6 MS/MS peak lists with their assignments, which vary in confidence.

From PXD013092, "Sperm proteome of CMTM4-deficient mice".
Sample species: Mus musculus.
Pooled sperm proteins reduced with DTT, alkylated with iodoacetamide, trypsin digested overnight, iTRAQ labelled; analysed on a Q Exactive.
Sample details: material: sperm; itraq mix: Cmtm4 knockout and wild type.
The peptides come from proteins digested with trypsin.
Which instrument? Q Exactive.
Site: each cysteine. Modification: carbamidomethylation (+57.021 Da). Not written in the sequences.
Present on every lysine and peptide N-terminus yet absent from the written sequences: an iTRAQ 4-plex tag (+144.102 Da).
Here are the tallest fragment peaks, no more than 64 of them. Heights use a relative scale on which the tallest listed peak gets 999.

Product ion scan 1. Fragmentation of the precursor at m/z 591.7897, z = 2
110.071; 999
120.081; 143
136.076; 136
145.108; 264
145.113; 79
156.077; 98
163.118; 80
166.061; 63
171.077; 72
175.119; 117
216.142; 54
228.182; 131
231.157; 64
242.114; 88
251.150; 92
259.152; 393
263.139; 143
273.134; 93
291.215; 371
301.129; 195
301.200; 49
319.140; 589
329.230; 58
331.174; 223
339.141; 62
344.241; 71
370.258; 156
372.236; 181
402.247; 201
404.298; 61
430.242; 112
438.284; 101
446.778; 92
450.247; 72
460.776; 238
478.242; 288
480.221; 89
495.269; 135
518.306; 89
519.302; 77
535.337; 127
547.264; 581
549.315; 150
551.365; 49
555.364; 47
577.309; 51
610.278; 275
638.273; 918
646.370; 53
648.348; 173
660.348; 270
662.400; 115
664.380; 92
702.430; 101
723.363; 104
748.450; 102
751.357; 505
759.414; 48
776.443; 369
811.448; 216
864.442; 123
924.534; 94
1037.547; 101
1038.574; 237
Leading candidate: ADFCIIHY
Probability: 95%
Interpreted peaks:
110.071; 999 H immonium
120.081; 143 F immonium
136.076; 136 Y immonium
145.108; 264 tag ion
145.113; 79 ?
156.077; 98 ?
163.118; 80 ?
166.061; 63 ?
171.077; 72 ?
175.119; 117 ?
216.142; 54 ?
228.182; 131 ?
231.157; 64 ?
242.114; 88 ?
251.150; 92 ?
259.152; 393 ?
263.139; 143 ?
273.134; 93 ?
291.215; 371 ?
301.129; 195 y2-18
301.200; 49 ?
319.140; 589 y2
329.230; 58 ?
331.174; 223 b2
339.141; 62 ?
344.241; 71 ?
370.258; 156 ?
372.236; 181 ?
402.247; 201 ?
404.298; 61 ?
430.242; 112 ?
438.284; 101 ?
446.778; 92 ?
450.247; 72 a3
460.776; 238 ?
478.242; 288 b3
480.221; 89 ?
495.269; 135 ?
518.306; 89 ?
519.302; 77 ?
535.337; 127 ?
547.264; 581 ?
549.315; 150 ?
551.365; 49 ?
555.364; 47 ?
577.309; 51 ?
610.278; 275 a4
638.273; 918 b4
646.370; 53 ?
648.348; 173 ?
660.348; 270 ?
662.400; 115 ?
664.380; 92 ?
702.430; 101 ?
723.363; 104 a5
748.450; 102 ?
751.357; 505 b5
759.414; 48 ?
776.443; 369 ?
811.448; 216 ?
864.442; 123 b6
924.534; 94 ?
1037.547; 101 ?
1038.574; 237 ?

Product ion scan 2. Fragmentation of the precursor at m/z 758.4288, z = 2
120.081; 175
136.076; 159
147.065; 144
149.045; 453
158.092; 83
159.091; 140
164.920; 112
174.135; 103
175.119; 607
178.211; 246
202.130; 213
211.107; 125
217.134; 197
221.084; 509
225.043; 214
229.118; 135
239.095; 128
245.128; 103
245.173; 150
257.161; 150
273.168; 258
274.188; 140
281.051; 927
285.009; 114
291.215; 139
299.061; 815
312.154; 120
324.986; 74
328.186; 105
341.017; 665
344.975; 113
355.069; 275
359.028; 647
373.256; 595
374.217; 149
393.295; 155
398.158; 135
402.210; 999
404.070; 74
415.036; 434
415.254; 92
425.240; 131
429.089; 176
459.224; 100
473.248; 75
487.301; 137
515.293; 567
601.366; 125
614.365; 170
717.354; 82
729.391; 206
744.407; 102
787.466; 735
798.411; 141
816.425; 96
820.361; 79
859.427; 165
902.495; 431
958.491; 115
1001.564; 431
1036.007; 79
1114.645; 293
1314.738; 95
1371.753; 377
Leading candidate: GAELVDSVLDVVR
Probability: 99%
Interpreted peaks:
120.081; 175 ?
136.076; 159 ?
147.065; 144 ?
149.045; 453 ?
158.092; 83 y1-17
159.091; 140 ?
164.920; 112 ?
174.135; 103 a1
175.119; 607 y1
178.211; 246 ?
202.130; 213 b1
211.107; 125 ?
217.134; 197 ?
221.084; 509 ?
225.043; 214 ?
229.118; 135 internal LD
239.095; 128 ?
245.128; 103 ?
245.173; 150 a2
257.161; 150 y2-17
273.168; 258 b2
274.188; 140 y2
281.051; 927 ?
285.009; 114 ?
291.215; 139 ?
299.061; 815 ?
312.154; 120 ?
324.986; 74 ?
328.186; 105 internal LVD
341.017; 665 ?
344.975; 113 ?
355.069; 275 ?
359.028; 647 ?
373.256; 595 y3
374.217; 149 a3
393.295; 155 ?
398.158; 135 ?
402.210; 999 b3
404.070; 74 ?
415.036; 434 ?
415.254; 92 ?
425.240; 131 ?
429.089; 176 ?
459.224; 100 ?
473.248; 75 ?
487.301; 137 a4
515.293; 567 b4
601.366; 125 y5
614.365; 170 b5
717.354; 82 ?
729.391; 206 b6
744.407; 102 ?
787.466; 735 y7
798.411; 141 b7-18
816.425; 96 b7
820.361; 79 ?
859.427; 165 ?
902.495; 431 y8
958.491; 115 ?
1001.564; 431 y9
1036.007; 79 ?
1114.645; 293 y10
1314.738; 95 y12
1371.753; 377 ?

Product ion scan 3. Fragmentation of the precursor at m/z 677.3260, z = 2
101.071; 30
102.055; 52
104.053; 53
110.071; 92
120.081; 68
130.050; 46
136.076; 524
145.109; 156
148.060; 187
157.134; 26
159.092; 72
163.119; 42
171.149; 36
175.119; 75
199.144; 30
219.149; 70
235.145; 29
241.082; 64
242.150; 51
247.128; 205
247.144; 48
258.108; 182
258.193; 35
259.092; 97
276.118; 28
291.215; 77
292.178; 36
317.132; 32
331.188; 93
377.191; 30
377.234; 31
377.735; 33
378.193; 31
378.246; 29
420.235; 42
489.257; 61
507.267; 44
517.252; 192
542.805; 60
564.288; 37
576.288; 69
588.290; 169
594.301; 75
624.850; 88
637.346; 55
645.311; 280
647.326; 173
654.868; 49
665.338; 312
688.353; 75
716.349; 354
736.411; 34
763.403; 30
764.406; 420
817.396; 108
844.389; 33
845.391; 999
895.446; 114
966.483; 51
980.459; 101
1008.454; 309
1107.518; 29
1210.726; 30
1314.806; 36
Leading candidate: WGEAGAEYVVE
Probability: 99%
Interpreted peaks:
101.071; 30 ?
102.055; 52 E immonium
104.053; 53 ?
110.071; 92 ?
120.081; 68 ?
130.050; 46 y1-18
136.076; 524 Y immonium
145.109; 156 tag ion
148.060; 187 y1
157.134; 26 ?
159.092; 72 W immonium
163.119; 42 ?
171.149; 36 internal VV-28
175.119; 75 ?
199.144; 30 internal VV
219.149; 70 ?
235.145; 29 ?
241.082; 64 ?
242.150; 51 ?
247.128; 205 y2
247.144; 48 ?
258.108; 182 internal GEA
258.193; 35 ?
259.092; 97 ?
276.118; 28 ?
291.215; 77 ?
292.178; 36 ?
317.132; 32 ?
331.188; 93 b1
377.191; 30 ?
377.234; 31 ?
377.735; 33 ?
378.193; 31 ?
378.246; 29 ?
420.235; 42 ?
489.257; 61 a3
507.267; 44 ?
517.252; 192 b3
542.805; 60 ?
564.288; 37 ?
576.288; 69 ?
588.290; 169 b4
594.301; 75 ?
624.850; 88 ?
637.346; 55 ?
645.311; 280 b5
647.326; 173 ?
654.868; 49 ?
665.338; 312 ?
688.353; 75 a6
716.349; 354 b6
736.411; 34 ?
763.403; 30 ?
764.406; 420 ?
817.396; 108 a7
844.389; 33 ?
845.391; 999 b7
895.446; 114 ?
966.483; 51 ?
980.459; 101 a8
1008.454; 309 b8
1107.518; 29 b9
1210.726; 30 ?
1314.806; 36 ?

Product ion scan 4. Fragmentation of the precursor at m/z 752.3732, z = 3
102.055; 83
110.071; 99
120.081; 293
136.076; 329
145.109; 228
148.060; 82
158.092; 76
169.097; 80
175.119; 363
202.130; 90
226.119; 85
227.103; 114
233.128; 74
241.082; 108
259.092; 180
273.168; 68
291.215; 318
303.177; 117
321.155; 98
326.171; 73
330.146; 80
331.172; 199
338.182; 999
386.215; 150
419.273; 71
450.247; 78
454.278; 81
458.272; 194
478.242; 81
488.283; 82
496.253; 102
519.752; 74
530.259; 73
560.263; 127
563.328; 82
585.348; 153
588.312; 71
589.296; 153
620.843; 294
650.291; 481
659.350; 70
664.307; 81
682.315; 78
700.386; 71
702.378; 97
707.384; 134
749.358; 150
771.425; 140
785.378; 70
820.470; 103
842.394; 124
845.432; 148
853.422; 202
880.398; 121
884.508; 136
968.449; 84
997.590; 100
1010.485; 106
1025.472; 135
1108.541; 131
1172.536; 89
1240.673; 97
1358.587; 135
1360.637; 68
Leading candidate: RAEAQALLQDYVSTQSAEE isolated at M+2
Probability: 65%
Also possible: RAEAQALLQDYVSTQ[+0.9840]SAEE isolated at M+1 [20%]
Interpreted peaks for the leading candidate:
102.055; 83 E immonium
110.071; 99 ?
120.081; 293 ?
136.076; 329 Y immonium
145.109; 228 tag ion
148.060; 82 y1
158.092; 76 ?
169.097; 80 ?
175.119; 363 ?
202.130; 90 ?
226.119; 85 ?
227.103; 114 ?
233.128; 74 ?
241.082; 108 ?
259.092; 180 y2-18
273.168; 68 ?
291.215; 318 ?
303.177; 117 ?
321.155; 98 ?
326.171; 73 ?
330.146; 80 ?
331.172; 199 ?
338.182; 999 ?
386.215; 150 b6^2
419.273; 71 ?
450.247; 78 ?
454.278; 81 ?
458.272; 194 ?
478.242; 81 ?
488.283; 82 ?
496.253; 102 ?
519.752; 74 ?
530.259; 73 ?
560.263; 127 ?
563.328; 82 b9^2
585.348; 153 ?
588.312; 71 ?
589.296; 153 ?
620.843; 294 b10^2
650.291; 481 ?
659.350; 70 ?
664.307; 81 ?
682.315; 78 ?
700.386; 71 b5
702.378; 97 b11^2
707.384; 134 ?
749.358; 150 ?
771.425; 140 b6
785.378; 70 ?
820.470; 103 ?
842.394; 124 ?
845.432; 148 ?
853.422; 202 ?
880.398; 121 ?
884.508; 136 b7
968.449; 84 ?
997.590; 100 b8
1010.485; 106 ?
1025.472; 135 ?
1108.541; 131 ?
1172.536; 89 ?
1240.673; 97 b10
1358.587; 135 ?
1360.637; 68 ?

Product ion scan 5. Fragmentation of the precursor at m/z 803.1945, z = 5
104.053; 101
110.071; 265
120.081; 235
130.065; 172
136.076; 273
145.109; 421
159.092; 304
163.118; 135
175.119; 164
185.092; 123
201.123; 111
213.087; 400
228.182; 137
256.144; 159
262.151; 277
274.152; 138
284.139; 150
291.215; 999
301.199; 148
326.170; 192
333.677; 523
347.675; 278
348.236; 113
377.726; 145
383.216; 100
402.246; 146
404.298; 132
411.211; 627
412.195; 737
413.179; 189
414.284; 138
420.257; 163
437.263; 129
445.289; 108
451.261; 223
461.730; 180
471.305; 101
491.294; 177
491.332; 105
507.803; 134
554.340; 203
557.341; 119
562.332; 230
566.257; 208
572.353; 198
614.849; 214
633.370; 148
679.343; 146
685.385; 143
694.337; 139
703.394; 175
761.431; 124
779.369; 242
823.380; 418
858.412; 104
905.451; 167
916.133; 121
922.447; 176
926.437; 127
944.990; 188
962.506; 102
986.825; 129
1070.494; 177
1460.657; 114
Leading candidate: EHPWEVMPDLYFYRDPEEIEKEEQAAAEK isolated at M+1
Probability: 99%
Interpreted peaks:
104.053; 101 M immonium
110.071; 265 H immonium
120.081; 235 F immonium
130.065; 172 ?
136.076; 273 Y immonium
145.109; 421 tag ion
159.092; 304 W immonium
163.118; 135 ?
175.119; 164 ?
185.092; 123 internal PD-28
201.123; 111 ?
213.087; 400 internal PD
228.182; 137 ?
256.144; 159 internal PW-28
262.151; 277 ?
274.152; 138 b1
284.139; 150 internal PW
291.215; 999 y1
301.199; 148 ?
326.170; 192 internal PDL
333.677; 523 ?
347.675; 278 b4^2
348.236; 113 ?
377.726; 145 ?
383.216; 100 a2
402.246; 146 y2-18
404.298; 132 ?
411.211; 627 b2
412.195; 737 b5^2
413.179; 189 internal PWE
414.284; 138 ?
420.257; 163 y2
437.263; 129 ?
445.289; 108 ?
451.261; 223 ?
461.730; 180 b6^2
471.305; 101 ?
491.294; 177 y3
491.332; 105 ?
507.803; 134 ?
554.340; 203 ?
557.341; 119 ?
562.332; 230 y4
566.257; 208 ?
572.353; 198 ?
614.849; 214 ?
633.370; 148 y5
679.343; 146 ?
685.385; 143 ?
694.337; 139 b4
703.394; 175 ?
761.431; 124 y6
779.369; 242 ?
823.380; 418 b5
858.412; 104 ?
905.451; 167 ?
916.133; 121 y20^3
922.447; 176 b6
926.437; 127 b13^2
944.990; 188 y14^2
962.506; 102 ?
986.825; 129 y22^3
1070.494; 177 ?
1460.657; 114 ?

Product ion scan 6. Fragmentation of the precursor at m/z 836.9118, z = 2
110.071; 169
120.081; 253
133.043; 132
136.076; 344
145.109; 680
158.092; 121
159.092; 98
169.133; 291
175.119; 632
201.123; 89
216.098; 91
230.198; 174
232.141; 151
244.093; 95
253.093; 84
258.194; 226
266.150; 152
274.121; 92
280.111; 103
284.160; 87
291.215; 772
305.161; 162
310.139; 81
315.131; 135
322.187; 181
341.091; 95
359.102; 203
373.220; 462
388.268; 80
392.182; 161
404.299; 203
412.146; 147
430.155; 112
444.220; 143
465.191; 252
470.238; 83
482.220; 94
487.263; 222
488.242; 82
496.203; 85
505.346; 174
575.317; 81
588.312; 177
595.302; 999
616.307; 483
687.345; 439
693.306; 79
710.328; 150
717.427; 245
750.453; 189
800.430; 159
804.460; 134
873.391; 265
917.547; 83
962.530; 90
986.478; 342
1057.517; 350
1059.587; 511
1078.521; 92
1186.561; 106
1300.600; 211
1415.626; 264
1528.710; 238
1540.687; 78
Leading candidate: IDNEALYDICFR
Probability: 99%
Interpreted peaks:
110.071; 169 ?
120.081; 253 F immonium
133.043; 132 C(cam) immonium
136.076; 344 Y immonium
145.109; 680 tag ion
158.092; 121 y1-17
159.092; 98 ?
169.133; 291 ?
175.119; 632 y1
201.123; 89 ?
216.098; 91 internal NE-28
230.198; 174 a1
232.141; 151 ?
244.093; 95 internal NE
253.093; 84 ?
258.194; 226 b1
266.150; 152 ?
274.121; 92 internal IC
280.111; 103 ?
284.160; 87 ?
291.215; 772 ?
305.161; 162 y2-17
310.139; 81 ?
315.131; 135 internal NEA
322.187; 181 y2
341.091; 95 ?
359.102; 203 ?
373.220; 462 b2
388.268; 80 ?
392.182; 161 internal LYD
404.299; 203 ?
412.146; 147 ?
430.155; 112 internal DNEA
444.220; 143 ?
465.191; 252 y3-17
470.238; 83 b3-17
482.220; 94 y3
487.263; 222 b3
488.242; 82 ?
496.203; 85 ?
505.346; 174 ?
575.317; 81 ?
588.312; 177 a4
595.302; 999 y4
616.307; 483 b4
687.345; 439 b5
693.306; 79 y5-17
710.328; 150 y5
717.427; 245 ?
750.453; 189 ?
800.430; 159 b6
804.460; 134 ?
873.391; 265 y6
917.547; 83 ?
962.530; 90 ?
986.478; 342 y7
1057.517; 350 y8
1059.587; 511 ?
1078.521; 92 b8
1186.561; 106 y9
1300.600; 211 y10
1415.626; 264 y11
1528.710; 238 ?
1540.687; 78 ?